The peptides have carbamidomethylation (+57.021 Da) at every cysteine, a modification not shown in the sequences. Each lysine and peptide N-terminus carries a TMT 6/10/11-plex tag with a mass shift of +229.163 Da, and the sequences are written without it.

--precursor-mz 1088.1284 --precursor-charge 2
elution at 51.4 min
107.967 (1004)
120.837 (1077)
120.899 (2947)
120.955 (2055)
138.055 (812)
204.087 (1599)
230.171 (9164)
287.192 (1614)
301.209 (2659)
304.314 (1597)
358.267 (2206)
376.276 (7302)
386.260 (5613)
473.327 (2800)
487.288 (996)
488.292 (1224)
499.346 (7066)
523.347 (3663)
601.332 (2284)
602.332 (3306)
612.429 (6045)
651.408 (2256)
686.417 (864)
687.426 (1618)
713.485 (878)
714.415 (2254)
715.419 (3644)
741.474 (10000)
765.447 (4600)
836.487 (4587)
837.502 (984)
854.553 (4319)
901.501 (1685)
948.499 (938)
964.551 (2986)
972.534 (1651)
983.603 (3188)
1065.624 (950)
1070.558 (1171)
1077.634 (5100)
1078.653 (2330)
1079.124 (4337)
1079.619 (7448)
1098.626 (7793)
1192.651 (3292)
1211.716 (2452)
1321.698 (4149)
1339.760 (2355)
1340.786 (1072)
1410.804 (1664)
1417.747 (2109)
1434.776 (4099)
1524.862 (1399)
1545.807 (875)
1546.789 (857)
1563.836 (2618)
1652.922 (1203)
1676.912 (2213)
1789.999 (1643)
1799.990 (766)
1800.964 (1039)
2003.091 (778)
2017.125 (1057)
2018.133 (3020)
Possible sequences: {"GVLLEIEDLQANQFK": "confident"}
Mass error: +3.2 ppm; Explained intensity: 72%; Backbone bonds with an ion: 14 of 14; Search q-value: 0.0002; Taxon: Rattus norvegicus; Stretches of unproven order: none
Annotation:
107.967 (1004) [n/a]
120.837 (1077) [n/a]
120.899 (2947) [n/a]
120.955 (2055) [n/a]
138.055 (812) [n/a]
204.087 (1599) [n/a]
230.171 (9164) [intact tag]
287.192 (1614) [b1]
301.209 (2659) [n/a]
304.314 (1597) [n/a]
358.267 (2206) [a2]
376.276 (7302) [y1]
386.260 (5613) [b2]
473.327 (2800) [n/a]
487.288 (996) [n/a]
488.292 (1224) [n/a]
499.346 (7066) [b3]
523.347 (3663) [y2]
601.332 (2284) [n/a]
602.332 (3306) [n/a]
612.429 (6045) [b4]
651.408 (2256) [y3]
686.417 (864) [n/a]
687.426 (1618) [n/a]
713.485 (878) [n/a]
714.415 (2254) [n/a]
715.419 (3644) [n/a]
741.474 (10000) [b5]
765.447 (4600) [y4]
836.487 (4587) [y5]
837.502 (984) [n/a]
854.553 (4319) [b6]
901.501 (1685) [n/a]
948.499 (938) [n/a]
964.551 (2986) [y6]
972.534 (1651) [n/a]
983.603 (3188) [b7]
1065.624 (950) [n/a]
1070.558 (1171) [n/a]
1077.634 (5100) [y7]
1078.653 (2330) [n/a]
1079.124 (4337) [precursor-H2O²⁺]
1079.619 (7448) [precursor-NH3²⁺]
1098.626 (7793) [b8]
1192.651 (3292) [y8]
1211.716 (2452) [b9]
1321.698 (4149) [y9]
1339.760 (2355) [b10]
1340.786 (1072) [n/a]
1410.804 (1664) [b11]
1417.747 (2109) [y10-NH3]
1434.776 (4099) [y10]
1524.862 (1399) [b12]
1545.807 (875) [y11-H2O]
1546.789 (857) [y11-NH3]
1563.836 (2618) [y11]
1652.922 (1203) [b13]
1676.912 (2213) [y12]
1789.999 (1643) [y13]
1799.990 (766) [b14]
1800.964 (1039) [n/a]
2003.091 (778) [n/a]
2017.125 (1057) [n/a]
2018.133 (3020) [n/a]

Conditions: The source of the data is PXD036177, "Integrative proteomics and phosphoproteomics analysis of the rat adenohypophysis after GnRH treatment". Material from Rattus norvegicus was analysed. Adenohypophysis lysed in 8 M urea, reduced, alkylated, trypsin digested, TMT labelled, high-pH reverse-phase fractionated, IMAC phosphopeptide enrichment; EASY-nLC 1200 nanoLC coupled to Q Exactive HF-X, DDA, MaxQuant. Sample conditions: material: adenohypophysis; multiplexed conditions: negative control and GnRH (gonadorelin) treated. Proteolysis was carried out with trypsin. Fragment ions were generated by HCD.